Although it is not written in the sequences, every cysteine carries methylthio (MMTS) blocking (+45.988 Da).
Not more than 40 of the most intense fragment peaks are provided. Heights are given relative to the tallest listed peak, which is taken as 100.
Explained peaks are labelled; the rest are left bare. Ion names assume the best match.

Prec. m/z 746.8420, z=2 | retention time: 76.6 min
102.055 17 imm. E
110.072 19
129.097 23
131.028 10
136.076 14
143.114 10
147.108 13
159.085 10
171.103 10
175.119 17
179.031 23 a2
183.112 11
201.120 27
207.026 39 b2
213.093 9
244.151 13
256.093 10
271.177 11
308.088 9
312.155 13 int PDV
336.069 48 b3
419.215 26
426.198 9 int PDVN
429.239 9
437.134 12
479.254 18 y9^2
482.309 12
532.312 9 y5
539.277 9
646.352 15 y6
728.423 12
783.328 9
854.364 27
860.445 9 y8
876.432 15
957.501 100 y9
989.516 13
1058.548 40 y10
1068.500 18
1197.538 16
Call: GCEVTPDVNISGQK (prob. 0.99)
Modifications: only the fixed ones
Molecular formula: C60H101N17O23S2
Monoisotopic mass: 1491.6698 Da
Precursor error: -0.2 ppm
Source protein: FERM domain containing kindlin 2 (FERMT2, A0A1D5PU09)
Order not shown by the fragments: G1-C2, D7-V8, I10-K14

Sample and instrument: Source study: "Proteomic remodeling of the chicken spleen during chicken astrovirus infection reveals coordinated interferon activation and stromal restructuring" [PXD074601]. Biological source: Gallus gallus. Experimental condition: strain: specific-pathogen-free White Leghorn; material: spleen; time: 4 days post-infection. The proteins were cleaved with trypsin. Spectra from Q Exactive.